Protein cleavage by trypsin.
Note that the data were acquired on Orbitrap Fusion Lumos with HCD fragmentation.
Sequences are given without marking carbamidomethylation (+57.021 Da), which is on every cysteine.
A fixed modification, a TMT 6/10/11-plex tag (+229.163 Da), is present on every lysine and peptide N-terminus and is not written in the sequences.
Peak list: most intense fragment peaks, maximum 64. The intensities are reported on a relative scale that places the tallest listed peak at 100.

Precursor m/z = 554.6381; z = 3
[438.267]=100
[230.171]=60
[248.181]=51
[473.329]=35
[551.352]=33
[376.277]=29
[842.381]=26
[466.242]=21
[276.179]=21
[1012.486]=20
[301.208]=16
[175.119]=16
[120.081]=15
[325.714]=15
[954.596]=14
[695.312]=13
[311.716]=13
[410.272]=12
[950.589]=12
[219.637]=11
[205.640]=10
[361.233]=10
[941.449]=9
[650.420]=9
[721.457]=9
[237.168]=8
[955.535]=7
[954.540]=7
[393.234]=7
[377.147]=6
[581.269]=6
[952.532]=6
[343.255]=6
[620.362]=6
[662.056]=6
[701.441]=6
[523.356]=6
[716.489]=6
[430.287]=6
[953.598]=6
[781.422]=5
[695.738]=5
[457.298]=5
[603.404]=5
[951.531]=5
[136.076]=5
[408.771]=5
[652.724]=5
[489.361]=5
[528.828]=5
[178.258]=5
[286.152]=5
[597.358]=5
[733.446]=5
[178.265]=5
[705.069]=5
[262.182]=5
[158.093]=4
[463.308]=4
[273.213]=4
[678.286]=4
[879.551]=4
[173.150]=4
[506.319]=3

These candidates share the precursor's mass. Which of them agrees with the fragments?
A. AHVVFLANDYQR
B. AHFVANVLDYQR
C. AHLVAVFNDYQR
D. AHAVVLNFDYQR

C. b and y ions with a match: 7 for A, 6 for B, 16 for C and 7 for D.

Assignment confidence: firm, 99%
Fragment matches: 120.081 [Imm-F], 136.076 [Imm-Y], 158.093 [y1-17], 175.119 [y1], 219.637 [b2(2+)], 230.171 [whole tag], 273.213 [a1], 276.179 [b3(2+)], 286.152 [y2-17], 301.208 [b1], 325.714 [b4(2+)], 361.233 [b5(2+)], 377.147 [internal-FND], 410.272 [a2], 438.267 [b2], 466.242 [y3], 523.356 [a3], 551.352 [b3], 581.269 [y4], 650.420 [b4], 678.286 [y5-17], 695.312 [y5], 721.457 [b5], 842.381 [y6], 941.449 [y7], 1012.486 [y8]